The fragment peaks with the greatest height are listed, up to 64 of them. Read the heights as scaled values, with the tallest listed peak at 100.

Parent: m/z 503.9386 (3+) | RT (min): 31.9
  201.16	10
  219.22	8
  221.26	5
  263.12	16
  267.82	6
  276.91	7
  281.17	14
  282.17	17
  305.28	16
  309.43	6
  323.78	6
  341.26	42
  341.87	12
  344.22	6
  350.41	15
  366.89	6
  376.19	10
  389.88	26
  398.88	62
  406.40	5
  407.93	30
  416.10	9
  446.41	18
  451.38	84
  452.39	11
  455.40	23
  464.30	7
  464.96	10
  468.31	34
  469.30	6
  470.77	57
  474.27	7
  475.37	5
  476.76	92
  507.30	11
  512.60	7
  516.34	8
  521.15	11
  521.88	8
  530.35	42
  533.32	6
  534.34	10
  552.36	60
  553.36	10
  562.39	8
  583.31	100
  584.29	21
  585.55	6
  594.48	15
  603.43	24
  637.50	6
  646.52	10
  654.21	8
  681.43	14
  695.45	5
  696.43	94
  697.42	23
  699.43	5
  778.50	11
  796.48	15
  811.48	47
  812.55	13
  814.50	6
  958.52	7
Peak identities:
y_1 451.38
y_2 552.36
y_2^2 276.91
y_3 699.43
y_3^2 350.41
y_4 814.50
y_4^2 407.93
y_5^2 464.30
b_1 468.31
b_2 583.31
b_3 696.43
b_4 811.48
b_4^2 406.40
b_5 958.52
b_6^2 530.35
y_2-H2O 534.34
y_3-H2O 681.43
y_4-H2O 796.48
y_5-H2O^2 455.40
b_5-H2O^2 470.77
y_1 M+1 452.39
b_1 M+1 469.30
y_2 M+1 553.36
b_2 M+1 584.29
b_3 M+1 697.42
b_4 M+1 812.55
Ranking:
1) (itraq8)-YDIDM(ox)TK(itraq8)	0.99
Elemental formula: C52[13C]14H108N14[15N]2O21S; Calculated mass: 1508.8006 Da; Error: -4.4 ppm; Backbone bonds with an ion: 6 of 6; Neutral mass: 1508.794 Da

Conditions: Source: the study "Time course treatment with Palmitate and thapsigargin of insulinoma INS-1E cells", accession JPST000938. Origin (species): Rattus rattus. Sample details: material: INS-1E insulinoma cells; strain: INS-1E. Proteolysis was carried out with trypsin. Spectra were recorded on LTQ Orbitrap Velos using CID fragmentation. MS2 resolution: low (0.5 m/z tolerance).